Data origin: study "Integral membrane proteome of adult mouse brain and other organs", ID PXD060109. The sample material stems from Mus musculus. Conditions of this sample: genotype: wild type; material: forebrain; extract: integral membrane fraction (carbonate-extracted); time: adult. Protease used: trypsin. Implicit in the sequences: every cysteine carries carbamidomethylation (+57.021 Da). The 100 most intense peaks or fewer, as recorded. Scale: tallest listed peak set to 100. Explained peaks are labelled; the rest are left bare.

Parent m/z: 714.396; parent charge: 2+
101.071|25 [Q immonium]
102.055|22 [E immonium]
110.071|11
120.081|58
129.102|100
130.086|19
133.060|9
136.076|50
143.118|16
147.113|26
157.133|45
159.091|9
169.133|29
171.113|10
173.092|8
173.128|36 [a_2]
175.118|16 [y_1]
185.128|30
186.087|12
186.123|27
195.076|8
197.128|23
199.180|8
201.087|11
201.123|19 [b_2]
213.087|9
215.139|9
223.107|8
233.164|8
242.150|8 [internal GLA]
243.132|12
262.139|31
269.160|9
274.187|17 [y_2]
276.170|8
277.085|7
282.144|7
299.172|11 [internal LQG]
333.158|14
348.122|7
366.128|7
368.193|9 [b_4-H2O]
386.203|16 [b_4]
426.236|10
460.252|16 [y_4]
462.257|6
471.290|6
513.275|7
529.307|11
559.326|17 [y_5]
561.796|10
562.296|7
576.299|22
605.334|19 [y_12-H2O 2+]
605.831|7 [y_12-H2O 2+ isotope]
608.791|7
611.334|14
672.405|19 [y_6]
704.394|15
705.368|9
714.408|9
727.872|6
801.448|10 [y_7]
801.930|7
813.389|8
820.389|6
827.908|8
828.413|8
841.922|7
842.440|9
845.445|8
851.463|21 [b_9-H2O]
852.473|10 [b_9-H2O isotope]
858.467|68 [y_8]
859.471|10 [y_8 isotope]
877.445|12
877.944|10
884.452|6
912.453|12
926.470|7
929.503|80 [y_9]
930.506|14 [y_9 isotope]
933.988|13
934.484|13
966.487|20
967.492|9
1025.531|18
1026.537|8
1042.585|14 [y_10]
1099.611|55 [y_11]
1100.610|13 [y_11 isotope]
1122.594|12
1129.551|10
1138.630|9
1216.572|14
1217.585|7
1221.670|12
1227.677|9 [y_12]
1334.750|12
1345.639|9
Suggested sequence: SLQGLAGEIVGEVR (99%)
Modified residues: none; Bond coverage: 11 of 13; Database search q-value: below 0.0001; Taxon: Mus musculus; Order taken from the database: S1-L2, G11-E12
Probably mixed in: IAEM[+15.9949]GKPVLGENNRLEVIIEESYDFKNTVDK, charge 5, m/z 714.17; its peaks: y_1 147.113, b_2 185.128, y_2 262.139, y_4 462.257, y_5 576.299, y_6 704.394, b_8 842.440, y_8 966.487, y_9 1129.551